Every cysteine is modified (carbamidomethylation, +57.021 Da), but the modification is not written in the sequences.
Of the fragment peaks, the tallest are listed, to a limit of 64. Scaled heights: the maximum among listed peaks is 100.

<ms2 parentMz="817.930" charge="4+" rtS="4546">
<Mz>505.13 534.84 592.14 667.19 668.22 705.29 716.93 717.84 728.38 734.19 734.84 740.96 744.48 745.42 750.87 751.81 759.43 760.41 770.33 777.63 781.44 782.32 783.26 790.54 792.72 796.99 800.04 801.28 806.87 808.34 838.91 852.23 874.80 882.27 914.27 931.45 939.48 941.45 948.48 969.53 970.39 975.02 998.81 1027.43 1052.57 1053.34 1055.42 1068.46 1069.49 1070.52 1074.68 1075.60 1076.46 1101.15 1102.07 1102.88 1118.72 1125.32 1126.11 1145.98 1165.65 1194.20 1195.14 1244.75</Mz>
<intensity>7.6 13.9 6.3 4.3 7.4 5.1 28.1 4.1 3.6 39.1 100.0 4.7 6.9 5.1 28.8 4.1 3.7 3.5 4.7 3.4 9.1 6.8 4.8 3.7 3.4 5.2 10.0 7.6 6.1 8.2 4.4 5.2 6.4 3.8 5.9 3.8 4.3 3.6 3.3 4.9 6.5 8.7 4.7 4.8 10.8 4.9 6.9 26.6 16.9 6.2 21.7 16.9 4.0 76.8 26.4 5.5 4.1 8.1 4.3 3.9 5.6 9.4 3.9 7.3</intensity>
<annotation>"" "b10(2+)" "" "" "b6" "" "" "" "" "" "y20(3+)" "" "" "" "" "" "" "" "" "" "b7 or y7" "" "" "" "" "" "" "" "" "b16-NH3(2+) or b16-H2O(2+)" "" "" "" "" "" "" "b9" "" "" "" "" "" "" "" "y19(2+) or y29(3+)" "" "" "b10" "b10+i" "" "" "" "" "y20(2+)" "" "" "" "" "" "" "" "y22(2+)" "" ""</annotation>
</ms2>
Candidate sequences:
* LRLDVAITGEPPPTATWLRGDEVFTATEGR (confidence 90%)
Molecular formula: C145H230N40O46; Monoisotopic mass: 3267.6888 Da; Cleavages seen: 4 of 29; Precursor neutral mass: 3267.691 Da; Residues the ladder does not order: L1-A6, I7-T8, P11-R30

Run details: Protease used: trypsin. Fragmentation | CID. The fragment scans are low resolution (about ±0.5 m/z).